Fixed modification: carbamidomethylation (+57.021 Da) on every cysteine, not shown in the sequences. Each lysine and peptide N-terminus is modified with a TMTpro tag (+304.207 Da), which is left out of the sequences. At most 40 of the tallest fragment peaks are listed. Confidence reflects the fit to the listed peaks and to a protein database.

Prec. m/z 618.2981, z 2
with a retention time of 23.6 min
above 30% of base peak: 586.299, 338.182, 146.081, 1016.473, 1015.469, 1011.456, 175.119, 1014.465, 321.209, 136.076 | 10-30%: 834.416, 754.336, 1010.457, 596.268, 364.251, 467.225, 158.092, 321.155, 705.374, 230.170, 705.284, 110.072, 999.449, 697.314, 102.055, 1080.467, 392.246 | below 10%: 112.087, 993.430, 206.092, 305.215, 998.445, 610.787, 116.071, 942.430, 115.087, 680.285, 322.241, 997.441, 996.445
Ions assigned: 175.119: y1 +R, 338.182: y2 +Y, 467.225: y3 +E, 596.268: y4 +E, 697.314: y5 +T, 392.246: b1 +S, 158.092: y1-NH3, 321.155: y2-NH3, 680.285: y5-NH3, 705.374: b4-CH4SO, 834.416: b5-CH4SO, 364.251: a1, 586.299: precursor-CH4SO^2, 102.055: immonium E, 112.087: immonium R-NH3, 136.076: immonium Y, 305.215: intact tag
Proposed peptides:
#1 SM[+15.9949]TEEYR [0.99]
Mods: oxidation on M2
Intensity explained: 48%
Cleavages seen: 6 of 6
Protein match: Far upstream element-binding protein 2 (KHSRP, Q92945)
Species: Homo sapiens
Precursor neutral mass: 1234.582 Da
Stretches of unproven order: none

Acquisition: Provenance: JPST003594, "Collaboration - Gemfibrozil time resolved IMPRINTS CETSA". The sample originates from Homo sapiens. Conditions of this sample: strain: PC3; fraction: 17. Proteolysis was carried out with trypsin. Instrument = Q Exactive; fragmentation = HCD.